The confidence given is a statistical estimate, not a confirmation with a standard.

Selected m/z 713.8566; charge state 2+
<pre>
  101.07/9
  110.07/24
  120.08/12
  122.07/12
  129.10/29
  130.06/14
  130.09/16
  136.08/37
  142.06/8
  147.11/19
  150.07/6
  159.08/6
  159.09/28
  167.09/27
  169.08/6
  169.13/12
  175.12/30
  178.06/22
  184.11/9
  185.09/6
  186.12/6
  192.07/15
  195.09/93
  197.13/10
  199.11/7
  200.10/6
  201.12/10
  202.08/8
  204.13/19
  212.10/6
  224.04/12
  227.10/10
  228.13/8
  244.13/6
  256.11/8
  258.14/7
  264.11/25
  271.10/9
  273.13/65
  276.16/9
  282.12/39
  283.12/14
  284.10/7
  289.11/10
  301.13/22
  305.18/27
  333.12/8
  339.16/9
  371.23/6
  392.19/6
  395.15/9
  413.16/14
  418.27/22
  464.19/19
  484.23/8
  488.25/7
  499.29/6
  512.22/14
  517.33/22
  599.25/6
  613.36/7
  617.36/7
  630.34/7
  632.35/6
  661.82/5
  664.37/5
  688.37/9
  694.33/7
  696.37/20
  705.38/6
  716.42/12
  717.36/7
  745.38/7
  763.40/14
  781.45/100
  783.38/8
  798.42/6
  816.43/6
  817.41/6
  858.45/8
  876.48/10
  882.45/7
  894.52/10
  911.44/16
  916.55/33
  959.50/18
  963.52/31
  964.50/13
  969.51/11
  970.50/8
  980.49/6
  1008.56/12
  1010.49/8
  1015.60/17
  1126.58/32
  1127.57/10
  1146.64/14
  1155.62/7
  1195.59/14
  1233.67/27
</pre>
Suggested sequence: NWYSLMDKIEK (99%)
Mods: none; Monoisotopic mass: 1425.6962 Da; Bonds covered: 8 of 10; Neutral mass: 1425.699 Da; Residues the ladder does not order: N1-W2, K8-I9
Fragment matches: 129.10 -> y1-H2O, 130.09 -> y1-NH3, 136.08 -> immonium Y, 147.11 -> y1, 159.09 -> immonium W, 258.14 -> y2-H2O, 273.13 -> a2, 276.16 -> y2, 283.12 -> b2-H2O, 284.10 -> b2-NH3, 301.13 -> b2, 371.23 -> y3-H2O, 464.19 -> b3, 488.25 -> LMDK internal, 517.33 -> y4, 632.35 -> y5, 745.38 -> y6-H2O, 763.40 -> y6, 876.48 -> y7, 963.52 -> y8, 1126.58 -> y9
Likely also present: GHSMVSLAQVLTGK (2+), giving 195.09 -> b2, 204.13 -> y2, 282.12 -> b3, 305.18 -> y3, 413.16 -> b4, 418.27 -> y4, 512.22 -> b5, 599.25 -> b6, 716.42 -> y7, 783.38 -> b8, 911.44 -> b9, 916.55 -> y9, 1015.60 -> y10, 1146.64 -> y11

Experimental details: The digest was prepared with trypsin. The instrument in this experiment was Q Exactive HF.